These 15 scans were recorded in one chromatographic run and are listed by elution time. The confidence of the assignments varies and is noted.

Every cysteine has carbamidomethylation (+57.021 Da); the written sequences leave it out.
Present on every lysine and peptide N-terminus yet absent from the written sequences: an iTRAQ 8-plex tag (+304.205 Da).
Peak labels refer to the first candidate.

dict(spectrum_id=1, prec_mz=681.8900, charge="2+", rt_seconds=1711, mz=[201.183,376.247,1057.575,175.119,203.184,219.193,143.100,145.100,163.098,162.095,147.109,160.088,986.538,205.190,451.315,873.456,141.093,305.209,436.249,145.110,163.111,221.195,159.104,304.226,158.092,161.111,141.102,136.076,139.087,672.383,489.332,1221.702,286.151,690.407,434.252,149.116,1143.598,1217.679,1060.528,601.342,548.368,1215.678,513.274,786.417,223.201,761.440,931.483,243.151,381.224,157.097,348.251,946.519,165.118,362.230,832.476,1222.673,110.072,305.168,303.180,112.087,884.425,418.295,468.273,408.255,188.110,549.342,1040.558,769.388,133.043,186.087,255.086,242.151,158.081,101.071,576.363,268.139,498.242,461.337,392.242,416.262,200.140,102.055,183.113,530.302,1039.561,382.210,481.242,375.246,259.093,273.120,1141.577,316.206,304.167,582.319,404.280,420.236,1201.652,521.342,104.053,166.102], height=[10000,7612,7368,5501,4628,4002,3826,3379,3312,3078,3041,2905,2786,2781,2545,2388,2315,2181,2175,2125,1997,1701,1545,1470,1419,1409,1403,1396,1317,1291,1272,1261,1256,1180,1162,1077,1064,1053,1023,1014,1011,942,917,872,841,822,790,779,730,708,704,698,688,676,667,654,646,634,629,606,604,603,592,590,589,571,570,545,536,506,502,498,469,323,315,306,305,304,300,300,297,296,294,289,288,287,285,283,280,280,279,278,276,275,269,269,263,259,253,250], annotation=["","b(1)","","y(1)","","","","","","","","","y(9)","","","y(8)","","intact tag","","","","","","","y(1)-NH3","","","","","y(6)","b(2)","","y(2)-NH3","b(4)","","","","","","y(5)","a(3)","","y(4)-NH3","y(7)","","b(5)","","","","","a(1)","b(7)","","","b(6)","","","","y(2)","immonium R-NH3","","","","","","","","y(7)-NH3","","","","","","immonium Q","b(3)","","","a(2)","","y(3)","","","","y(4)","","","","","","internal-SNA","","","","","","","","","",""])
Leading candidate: ALSNAANLQR picked at isotope +1 [near certain]
Chemical formula: C50[13C]7H100N19[15N]O18

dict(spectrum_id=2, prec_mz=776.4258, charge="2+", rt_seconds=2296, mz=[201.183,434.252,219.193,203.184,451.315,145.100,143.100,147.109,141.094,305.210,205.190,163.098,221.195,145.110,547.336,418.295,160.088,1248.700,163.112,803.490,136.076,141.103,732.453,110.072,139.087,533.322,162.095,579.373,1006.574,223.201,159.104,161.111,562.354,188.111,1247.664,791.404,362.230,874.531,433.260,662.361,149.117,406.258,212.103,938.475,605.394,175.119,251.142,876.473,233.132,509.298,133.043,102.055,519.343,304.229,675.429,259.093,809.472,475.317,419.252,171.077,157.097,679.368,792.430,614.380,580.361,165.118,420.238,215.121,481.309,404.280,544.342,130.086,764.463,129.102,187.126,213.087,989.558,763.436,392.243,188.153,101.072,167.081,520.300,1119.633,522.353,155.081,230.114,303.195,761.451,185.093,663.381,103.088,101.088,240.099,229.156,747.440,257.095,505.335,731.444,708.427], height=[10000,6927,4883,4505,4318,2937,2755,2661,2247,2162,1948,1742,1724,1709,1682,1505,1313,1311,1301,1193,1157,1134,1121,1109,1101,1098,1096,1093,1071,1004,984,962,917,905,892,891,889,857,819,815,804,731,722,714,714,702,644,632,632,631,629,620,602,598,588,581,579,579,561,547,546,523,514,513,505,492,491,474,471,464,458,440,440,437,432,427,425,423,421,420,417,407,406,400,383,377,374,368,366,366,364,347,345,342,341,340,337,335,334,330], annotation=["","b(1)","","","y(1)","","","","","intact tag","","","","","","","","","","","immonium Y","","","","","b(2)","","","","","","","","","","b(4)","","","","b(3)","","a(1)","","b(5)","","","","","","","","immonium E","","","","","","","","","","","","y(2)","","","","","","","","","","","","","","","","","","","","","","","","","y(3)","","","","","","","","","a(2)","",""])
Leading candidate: EVQ[Deamidated]EFYK [near certain]
Chemical formula: C58[13C]14H110N14[15N]2O21

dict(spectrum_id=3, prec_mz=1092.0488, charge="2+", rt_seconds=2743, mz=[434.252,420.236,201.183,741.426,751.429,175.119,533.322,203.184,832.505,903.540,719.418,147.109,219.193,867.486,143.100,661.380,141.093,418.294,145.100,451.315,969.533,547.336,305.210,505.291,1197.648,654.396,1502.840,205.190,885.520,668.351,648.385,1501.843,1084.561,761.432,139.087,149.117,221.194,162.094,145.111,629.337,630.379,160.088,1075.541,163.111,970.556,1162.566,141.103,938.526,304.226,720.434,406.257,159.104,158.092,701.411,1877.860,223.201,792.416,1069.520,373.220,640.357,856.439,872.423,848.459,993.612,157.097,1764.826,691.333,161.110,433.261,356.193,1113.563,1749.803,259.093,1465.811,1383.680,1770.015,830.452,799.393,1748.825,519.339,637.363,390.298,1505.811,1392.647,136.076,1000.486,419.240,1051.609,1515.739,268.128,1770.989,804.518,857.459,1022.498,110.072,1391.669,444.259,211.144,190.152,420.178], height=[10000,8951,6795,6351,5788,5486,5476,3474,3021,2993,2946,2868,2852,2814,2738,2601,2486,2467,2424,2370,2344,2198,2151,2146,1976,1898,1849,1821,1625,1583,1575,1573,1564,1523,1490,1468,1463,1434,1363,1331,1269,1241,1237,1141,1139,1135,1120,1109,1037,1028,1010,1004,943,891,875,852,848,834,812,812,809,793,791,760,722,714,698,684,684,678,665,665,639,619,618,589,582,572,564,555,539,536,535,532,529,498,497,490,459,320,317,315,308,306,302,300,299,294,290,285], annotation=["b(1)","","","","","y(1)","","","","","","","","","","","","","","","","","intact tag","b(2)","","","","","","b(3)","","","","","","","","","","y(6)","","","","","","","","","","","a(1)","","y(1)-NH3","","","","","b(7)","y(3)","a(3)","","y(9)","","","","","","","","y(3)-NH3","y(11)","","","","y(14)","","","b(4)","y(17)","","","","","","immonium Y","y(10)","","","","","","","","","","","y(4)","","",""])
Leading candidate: EAYMGNVLQGGEGQAPTR picked at isotope +1 [near certain]
Chemical formula: C85[13C]7H148N27[15N]O31S

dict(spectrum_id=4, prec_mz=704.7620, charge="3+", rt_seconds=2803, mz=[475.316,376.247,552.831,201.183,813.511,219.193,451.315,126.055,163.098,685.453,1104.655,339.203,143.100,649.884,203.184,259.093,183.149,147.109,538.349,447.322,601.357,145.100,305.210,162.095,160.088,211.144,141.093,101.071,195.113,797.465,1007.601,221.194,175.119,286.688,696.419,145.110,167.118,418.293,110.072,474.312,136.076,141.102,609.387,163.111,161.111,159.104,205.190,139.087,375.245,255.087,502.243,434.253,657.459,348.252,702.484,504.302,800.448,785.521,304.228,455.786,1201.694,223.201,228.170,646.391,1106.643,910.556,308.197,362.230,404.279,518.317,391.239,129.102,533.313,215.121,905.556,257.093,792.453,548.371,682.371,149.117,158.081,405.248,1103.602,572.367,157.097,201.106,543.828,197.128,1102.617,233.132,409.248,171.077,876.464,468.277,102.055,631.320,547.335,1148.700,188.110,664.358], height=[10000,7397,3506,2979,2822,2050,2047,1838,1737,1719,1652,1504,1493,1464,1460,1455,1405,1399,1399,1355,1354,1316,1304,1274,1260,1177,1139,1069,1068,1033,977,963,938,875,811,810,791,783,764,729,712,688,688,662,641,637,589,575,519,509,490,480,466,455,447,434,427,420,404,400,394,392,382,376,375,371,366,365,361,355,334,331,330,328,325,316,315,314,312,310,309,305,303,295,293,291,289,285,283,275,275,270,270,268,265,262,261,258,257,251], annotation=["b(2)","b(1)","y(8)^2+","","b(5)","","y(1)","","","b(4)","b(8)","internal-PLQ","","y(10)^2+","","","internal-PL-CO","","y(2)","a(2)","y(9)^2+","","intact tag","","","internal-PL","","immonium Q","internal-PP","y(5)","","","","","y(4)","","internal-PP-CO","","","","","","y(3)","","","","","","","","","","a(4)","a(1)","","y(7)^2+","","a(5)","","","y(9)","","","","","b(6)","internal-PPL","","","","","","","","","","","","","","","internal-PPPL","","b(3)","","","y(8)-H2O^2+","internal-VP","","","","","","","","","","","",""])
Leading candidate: AVPLQPPPPLTSASK picked at isotope +1 [near certain]
Chemical formula: C83[13C]14H163N23[15N]2O26

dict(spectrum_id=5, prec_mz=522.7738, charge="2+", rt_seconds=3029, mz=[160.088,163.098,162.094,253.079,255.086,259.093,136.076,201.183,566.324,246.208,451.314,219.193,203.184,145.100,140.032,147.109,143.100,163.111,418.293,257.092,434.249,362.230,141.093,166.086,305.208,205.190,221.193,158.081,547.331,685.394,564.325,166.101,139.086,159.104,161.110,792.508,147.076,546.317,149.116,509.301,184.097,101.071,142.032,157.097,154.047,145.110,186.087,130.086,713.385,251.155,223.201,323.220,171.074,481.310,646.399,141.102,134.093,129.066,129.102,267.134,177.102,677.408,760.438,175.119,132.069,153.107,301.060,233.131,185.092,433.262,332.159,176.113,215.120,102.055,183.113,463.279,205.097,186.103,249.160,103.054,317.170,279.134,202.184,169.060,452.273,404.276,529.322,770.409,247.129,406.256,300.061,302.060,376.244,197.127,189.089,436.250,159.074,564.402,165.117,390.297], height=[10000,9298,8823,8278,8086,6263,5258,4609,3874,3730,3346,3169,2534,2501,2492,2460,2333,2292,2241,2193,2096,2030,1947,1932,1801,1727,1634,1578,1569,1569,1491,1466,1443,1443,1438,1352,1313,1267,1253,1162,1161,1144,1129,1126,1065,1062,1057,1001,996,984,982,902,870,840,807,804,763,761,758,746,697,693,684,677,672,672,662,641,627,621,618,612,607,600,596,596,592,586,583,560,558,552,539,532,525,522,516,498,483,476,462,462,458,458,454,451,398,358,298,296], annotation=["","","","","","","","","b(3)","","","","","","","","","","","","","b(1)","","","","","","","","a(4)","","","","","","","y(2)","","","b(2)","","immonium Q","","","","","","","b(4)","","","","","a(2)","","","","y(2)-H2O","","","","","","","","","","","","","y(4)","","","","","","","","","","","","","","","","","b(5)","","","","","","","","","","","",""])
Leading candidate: GFGFGQGA [likely]

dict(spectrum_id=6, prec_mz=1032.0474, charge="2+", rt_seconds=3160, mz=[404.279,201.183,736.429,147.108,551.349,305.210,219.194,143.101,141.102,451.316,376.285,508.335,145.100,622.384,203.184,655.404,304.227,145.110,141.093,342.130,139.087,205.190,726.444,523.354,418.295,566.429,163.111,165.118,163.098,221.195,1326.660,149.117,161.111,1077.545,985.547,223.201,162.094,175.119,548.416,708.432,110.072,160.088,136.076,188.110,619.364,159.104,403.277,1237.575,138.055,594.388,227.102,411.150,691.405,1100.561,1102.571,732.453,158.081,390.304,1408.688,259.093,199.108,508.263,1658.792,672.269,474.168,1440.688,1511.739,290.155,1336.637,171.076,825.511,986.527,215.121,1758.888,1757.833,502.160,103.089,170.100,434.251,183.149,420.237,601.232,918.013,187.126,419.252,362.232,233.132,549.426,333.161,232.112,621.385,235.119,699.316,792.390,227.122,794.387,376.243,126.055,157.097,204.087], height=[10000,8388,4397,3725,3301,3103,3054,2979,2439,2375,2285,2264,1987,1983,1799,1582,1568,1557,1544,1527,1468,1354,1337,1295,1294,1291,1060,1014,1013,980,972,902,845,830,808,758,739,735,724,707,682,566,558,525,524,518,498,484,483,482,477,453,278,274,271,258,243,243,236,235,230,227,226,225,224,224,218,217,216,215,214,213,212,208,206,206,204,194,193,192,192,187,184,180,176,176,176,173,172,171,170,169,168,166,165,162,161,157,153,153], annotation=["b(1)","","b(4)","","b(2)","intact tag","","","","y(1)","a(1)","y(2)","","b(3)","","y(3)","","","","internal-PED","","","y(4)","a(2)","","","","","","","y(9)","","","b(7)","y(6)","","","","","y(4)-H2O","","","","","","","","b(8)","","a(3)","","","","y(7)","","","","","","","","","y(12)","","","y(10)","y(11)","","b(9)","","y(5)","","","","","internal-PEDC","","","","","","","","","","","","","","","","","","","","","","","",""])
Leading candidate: VFANPEDCVAFGK picked at isotope +1 [near certain]
Chemical formula: C79[13C]14H144N22[15N]2O26S

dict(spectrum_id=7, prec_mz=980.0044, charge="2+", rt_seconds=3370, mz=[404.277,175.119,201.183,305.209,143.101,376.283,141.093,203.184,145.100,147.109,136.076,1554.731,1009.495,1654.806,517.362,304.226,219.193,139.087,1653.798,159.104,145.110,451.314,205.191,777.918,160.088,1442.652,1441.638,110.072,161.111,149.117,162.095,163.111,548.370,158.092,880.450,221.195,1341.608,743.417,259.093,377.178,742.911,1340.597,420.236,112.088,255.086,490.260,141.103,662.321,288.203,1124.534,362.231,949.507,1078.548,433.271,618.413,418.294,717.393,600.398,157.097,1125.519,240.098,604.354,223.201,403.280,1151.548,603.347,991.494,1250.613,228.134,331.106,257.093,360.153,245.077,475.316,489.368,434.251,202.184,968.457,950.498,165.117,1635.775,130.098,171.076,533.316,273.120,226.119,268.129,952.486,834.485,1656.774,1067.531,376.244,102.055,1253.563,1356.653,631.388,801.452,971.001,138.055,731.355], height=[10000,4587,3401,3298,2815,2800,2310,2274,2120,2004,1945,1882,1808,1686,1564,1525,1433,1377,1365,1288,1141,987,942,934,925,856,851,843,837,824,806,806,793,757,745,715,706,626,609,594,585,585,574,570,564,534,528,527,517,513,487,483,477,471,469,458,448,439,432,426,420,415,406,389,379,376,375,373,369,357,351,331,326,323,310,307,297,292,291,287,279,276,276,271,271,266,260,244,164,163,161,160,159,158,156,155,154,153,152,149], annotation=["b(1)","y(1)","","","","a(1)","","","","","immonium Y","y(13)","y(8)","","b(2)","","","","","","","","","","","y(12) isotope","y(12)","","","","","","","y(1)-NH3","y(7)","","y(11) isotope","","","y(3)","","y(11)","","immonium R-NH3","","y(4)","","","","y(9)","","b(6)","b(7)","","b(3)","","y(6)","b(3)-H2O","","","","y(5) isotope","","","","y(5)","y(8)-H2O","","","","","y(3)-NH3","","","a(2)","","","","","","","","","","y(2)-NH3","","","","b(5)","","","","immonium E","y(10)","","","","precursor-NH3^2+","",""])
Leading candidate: VLTSEDEYNLLSDR picked at isotope +1 [near certain]
Chemical formula: C77[13C]7H136N21[15N]O31

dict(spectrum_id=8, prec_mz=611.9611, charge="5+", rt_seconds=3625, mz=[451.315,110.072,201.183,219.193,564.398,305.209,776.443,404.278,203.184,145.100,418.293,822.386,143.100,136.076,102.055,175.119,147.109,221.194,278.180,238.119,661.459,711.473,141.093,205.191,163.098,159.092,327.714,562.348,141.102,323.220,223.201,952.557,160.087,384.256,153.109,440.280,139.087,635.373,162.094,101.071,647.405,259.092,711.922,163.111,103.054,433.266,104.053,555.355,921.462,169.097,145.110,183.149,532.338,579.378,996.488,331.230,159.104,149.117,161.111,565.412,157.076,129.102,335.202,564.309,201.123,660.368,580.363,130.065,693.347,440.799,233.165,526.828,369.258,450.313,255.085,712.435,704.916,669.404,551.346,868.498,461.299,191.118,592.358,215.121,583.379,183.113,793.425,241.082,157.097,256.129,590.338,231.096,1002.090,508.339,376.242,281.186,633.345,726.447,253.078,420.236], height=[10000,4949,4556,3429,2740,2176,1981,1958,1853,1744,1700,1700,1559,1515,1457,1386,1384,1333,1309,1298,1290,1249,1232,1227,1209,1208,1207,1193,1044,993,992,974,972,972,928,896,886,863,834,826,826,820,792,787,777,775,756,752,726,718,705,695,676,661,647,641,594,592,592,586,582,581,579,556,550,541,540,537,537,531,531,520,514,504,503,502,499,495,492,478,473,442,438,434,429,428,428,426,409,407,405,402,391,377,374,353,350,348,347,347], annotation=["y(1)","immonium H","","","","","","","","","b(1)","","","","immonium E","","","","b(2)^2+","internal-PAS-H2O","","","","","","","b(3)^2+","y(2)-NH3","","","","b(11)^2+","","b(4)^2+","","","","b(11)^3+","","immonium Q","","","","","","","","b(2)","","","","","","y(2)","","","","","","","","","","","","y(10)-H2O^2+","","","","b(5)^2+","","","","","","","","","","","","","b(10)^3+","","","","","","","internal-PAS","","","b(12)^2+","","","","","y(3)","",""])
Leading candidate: LHVLLFKEEGEVPASAFQK picked at isotope +1 [near certain]
Chemical formula: C121[13C]21H228N33[15N]3O37

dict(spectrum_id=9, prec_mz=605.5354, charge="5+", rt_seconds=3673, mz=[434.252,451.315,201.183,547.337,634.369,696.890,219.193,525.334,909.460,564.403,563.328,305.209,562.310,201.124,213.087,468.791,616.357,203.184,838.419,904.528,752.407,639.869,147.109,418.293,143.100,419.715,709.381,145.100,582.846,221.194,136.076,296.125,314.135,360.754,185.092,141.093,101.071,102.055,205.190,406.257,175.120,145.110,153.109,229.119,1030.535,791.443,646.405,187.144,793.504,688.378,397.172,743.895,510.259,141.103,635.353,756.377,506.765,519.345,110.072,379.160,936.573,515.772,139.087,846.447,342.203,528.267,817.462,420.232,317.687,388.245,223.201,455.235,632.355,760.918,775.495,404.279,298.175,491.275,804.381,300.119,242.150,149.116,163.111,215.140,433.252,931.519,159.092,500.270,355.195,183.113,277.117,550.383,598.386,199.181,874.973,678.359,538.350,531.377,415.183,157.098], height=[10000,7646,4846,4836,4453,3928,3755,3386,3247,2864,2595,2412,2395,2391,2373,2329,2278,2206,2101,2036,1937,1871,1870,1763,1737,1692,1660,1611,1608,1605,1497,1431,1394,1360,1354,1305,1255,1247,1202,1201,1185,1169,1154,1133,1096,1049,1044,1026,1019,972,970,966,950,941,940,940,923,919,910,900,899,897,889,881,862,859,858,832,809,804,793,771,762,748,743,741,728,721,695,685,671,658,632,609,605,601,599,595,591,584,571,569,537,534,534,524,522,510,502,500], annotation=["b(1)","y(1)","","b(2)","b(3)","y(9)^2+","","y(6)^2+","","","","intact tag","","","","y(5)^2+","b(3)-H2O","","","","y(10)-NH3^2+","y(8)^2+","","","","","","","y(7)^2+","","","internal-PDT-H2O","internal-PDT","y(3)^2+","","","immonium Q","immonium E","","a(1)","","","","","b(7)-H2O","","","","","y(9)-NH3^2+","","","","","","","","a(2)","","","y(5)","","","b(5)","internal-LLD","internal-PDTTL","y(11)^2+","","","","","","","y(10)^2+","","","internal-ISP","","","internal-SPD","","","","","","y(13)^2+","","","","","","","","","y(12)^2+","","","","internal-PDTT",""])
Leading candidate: EISPDTTLLDLQNNDISELRK picked at isotope +1 [near certain]
Chemical formula: C116[13C]14H220N34[15N]2O45

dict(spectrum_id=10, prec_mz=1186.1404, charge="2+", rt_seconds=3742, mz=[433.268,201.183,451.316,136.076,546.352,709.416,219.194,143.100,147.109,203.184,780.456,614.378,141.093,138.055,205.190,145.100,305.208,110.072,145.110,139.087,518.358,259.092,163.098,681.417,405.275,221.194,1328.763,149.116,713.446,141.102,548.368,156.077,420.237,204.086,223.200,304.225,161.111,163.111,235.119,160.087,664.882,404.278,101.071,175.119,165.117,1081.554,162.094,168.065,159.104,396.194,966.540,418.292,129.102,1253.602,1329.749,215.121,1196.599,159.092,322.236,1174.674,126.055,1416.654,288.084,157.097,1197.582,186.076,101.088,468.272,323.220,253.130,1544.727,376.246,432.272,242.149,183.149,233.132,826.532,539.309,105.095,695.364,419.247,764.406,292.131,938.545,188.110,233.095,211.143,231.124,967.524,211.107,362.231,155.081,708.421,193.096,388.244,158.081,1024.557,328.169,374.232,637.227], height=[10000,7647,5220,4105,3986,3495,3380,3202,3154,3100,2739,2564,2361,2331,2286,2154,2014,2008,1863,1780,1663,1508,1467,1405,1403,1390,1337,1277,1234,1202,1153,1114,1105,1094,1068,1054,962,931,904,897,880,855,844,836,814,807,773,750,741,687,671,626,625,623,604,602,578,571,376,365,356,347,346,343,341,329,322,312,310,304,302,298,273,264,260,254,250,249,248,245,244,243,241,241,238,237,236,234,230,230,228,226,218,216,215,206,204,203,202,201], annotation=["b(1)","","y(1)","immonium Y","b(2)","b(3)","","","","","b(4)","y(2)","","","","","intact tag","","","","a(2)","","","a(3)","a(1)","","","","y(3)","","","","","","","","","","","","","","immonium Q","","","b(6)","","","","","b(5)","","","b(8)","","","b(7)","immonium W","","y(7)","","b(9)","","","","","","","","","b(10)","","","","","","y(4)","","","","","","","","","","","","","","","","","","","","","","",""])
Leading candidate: QLYAWDDGYQIVYK picked at isotope +1 [near certain]
Chemical formula: C98[13C]14H164N24[15N]2O30

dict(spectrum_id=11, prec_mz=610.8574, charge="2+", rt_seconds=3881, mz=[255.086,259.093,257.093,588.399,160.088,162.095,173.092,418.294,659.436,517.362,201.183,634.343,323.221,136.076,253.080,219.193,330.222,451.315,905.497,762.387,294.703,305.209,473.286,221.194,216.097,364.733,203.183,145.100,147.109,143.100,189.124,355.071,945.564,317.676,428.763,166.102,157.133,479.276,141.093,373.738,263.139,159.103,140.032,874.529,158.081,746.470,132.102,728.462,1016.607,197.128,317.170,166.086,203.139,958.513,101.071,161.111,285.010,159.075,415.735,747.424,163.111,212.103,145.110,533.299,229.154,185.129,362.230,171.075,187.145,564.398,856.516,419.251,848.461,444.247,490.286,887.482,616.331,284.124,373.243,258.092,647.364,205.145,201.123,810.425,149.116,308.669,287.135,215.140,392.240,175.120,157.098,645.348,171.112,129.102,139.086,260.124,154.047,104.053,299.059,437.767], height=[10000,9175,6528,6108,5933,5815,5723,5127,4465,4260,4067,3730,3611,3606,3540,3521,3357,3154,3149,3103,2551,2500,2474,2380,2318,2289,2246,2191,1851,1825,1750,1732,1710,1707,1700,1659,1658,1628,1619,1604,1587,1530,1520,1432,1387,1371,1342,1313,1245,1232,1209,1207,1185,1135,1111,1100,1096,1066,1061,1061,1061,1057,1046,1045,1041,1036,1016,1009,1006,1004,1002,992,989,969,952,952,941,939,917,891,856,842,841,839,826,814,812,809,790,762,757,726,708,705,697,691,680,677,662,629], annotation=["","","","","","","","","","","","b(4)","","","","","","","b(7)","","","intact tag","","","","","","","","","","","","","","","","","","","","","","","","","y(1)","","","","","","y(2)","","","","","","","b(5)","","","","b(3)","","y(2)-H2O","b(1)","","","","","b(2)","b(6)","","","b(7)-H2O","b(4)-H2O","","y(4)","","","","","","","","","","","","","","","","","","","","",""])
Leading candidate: GGNTLTGLAL [very likely]
Chemical formula: C46[13C]7H93N14[15N]O17 | Specificity: one end was not made by the enzyme

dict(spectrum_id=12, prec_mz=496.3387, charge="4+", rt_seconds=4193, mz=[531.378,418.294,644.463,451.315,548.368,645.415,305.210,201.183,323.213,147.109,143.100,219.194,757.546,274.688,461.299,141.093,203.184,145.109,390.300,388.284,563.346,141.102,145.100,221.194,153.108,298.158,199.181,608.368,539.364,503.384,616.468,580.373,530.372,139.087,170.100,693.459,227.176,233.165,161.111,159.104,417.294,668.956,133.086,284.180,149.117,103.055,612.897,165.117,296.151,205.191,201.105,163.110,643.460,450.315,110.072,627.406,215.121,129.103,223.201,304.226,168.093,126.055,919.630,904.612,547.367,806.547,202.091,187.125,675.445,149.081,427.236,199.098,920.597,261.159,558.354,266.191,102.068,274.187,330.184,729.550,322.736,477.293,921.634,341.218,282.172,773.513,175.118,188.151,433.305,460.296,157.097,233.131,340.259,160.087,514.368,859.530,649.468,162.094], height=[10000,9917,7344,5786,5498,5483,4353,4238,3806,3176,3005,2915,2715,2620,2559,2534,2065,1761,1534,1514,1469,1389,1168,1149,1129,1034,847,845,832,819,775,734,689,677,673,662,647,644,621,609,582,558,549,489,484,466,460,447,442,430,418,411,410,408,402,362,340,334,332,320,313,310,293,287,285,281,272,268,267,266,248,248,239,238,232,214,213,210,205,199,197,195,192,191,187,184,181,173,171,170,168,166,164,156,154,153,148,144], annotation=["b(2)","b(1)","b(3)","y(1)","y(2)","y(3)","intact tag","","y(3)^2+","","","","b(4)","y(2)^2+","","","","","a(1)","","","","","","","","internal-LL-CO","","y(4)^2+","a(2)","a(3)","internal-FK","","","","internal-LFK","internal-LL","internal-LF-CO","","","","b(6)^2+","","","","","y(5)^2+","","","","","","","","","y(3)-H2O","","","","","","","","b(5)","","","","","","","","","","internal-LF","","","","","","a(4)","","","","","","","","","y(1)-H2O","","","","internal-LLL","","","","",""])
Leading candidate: ILLLFKPPK picked at isotope +1 [near certain]
Chemical formula: C76[13C]21H165N20[15N]3O19

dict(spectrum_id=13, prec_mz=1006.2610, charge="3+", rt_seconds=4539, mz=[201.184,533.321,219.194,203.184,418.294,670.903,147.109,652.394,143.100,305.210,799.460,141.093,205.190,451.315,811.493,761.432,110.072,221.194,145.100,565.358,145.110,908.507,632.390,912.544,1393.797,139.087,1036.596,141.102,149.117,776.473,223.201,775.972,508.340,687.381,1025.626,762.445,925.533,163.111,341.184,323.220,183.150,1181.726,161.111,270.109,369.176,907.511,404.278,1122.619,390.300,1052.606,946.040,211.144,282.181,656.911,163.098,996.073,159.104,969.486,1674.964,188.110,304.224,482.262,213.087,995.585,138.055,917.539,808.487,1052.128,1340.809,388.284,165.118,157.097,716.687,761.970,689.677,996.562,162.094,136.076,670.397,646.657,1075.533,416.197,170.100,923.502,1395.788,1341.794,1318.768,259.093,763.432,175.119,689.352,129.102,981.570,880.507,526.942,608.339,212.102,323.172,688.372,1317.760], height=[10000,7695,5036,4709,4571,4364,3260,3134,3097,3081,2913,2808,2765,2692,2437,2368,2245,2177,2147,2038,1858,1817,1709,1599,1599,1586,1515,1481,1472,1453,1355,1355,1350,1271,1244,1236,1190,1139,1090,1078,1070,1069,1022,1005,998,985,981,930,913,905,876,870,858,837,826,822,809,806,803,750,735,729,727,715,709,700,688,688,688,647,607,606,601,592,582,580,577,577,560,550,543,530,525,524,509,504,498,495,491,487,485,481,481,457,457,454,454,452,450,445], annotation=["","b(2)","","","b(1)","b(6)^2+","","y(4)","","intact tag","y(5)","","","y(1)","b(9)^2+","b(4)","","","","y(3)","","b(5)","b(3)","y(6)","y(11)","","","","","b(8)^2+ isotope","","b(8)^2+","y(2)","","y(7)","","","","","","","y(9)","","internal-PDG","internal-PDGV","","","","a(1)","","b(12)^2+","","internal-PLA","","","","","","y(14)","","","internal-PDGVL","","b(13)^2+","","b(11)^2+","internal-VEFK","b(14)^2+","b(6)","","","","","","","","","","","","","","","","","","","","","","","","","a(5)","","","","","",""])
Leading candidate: LDVEFKPLAPDGVLLFSGGK picked at isotope +2 [near certain]
Chemical formula: C120[13C]21H228N31[15N]3O37

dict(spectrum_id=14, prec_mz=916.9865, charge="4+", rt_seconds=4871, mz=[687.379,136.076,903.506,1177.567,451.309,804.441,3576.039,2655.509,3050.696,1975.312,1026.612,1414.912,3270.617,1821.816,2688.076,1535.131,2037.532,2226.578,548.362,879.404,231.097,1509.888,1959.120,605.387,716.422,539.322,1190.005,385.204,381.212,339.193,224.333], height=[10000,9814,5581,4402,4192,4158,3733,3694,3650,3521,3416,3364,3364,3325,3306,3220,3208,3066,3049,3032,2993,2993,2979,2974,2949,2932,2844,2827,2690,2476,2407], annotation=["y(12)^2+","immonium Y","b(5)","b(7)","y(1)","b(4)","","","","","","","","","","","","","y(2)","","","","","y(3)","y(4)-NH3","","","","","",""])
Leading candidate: ELEQVCNPIISGLYQGAGGPGPGGFGAQGPK picked at isotope +1 [toss-up]

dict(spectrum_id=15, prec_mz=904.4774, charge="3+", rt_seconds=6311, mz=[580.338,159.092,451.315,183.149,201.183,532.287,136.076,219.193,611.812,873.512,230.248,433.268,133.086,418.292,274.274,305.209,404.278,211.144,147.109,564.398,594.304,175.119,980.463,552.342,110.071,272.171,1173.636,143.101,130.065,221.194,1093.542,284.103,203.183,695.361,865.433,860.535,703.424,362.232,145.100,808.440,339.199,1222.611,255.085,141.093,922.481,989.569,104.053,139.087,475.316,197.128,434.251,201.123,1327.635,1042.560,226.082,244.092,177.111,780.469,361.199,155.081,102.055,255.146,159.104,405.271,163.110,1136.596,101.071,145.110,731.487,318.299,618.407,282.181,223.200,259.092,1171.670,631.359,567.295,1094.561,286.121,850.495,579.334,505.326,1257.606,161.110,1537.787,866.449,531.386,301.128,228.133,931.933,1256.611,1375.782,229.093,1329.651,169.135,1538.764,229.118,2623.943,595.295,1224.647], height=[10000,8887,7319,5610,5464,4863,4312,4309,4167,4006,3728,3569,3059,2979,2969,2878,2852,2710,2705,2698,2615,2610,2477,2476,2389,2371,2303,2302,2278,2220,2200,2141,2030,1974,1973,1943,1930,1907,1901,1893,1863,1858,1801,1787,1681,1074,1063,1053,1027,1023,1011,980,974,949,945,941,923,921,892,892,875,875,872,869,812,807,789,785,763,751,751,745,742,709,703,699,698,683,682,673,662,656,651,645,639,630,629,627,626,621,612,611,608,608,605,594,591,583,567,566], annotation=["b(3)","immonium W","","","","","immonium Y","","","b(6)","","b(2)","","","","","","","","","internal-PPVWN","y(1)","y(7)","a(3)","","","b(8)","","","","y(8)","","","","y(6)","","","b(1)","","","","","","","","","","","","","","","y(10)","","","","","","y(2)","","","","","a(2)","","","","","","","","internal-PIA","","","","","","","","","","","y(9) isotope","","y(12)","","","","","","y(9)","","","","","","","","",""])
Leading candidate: GAFPPVWNPIAYLDYNNLWR picked at isotope +1 [near certain]
Chemical formula: C124[13C]7H184N31[15N]O31

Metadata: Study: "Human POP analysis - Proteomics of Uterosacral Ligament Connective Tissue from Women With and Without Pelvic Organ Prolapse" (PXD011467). Biological source: Homo sapiens. Sample details: material: uterosacral ligament connective tissue. Proteins were cut into peptides with trypsin. The data come from Q Exactive.